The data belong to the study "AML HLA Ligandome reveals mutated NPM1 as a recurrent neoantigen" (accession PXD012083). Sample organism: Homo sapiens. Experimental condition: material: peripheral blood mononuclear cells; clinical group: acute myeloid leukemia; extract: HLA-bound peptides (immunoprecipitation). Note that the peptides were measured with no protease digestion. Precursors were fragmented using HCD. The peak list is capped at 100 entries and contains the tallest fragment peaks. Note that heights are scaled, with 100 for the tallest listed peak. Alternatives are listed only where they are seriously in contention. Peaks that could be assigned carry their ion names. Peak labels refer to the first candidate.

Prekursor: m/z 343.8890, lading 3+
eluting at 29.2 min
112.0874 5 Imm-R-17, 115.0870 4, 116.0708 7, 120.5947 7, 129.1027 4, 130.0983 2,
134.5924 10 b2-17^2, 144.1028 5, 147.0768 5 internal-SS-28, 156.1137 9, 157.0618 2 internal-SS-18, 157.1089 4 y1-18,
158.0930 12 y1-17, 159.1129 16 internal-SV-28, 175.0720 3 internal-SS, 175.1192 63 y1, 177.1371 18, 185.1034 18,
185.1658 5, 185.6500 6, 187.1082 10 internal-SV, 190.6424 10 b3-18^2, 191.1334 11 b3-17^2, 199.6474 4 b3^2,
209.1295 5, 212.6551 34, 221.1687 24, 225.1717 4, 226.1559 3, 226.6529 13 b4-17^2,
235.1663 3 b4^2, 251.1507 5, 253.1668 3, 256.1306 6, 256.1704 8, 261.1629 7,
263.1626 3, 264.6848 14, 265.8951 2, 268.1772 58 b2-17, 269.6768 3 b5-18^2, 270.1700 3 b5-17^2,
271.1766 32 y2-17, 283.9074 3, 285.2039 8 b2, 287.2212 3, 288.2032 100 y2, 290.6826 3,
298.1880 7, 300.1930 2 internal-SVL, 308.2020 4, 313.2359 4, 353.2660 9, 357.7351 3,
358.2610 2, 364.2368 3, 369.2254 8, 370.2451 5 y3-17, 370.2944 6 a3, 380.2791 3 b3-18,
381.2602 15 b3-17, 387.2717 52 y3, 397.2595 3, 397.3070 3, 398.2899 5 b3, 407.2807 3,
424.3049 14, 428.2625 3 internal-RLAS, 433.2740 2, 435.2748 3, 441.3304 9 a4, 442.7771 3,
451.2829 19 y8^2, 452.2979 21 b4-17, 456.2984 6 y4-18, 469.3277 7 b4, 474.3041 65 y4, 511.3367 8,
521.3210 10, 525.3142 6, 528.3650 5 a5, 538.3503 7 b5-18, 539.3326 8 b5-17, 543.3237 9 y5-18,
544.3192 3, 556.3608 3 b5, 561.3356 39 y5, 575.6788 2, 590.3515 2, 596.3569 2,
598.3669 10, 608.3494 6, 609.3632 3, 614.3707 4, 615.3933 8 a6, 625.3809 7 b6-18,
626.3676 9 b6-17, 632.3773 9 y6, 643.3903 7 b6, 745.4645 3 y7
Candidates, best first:
- KRLASSVLR | confident
Mods: none
Molecular formula: C44H84N16O12
Theoretical neutral mass: 1028.6455 Da
Bonds covered: 8 of 8
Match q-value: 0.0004
Taxon: Homo sapiens
Neutral mass: 1028.645 Da
Order not fixed by the main ion series: none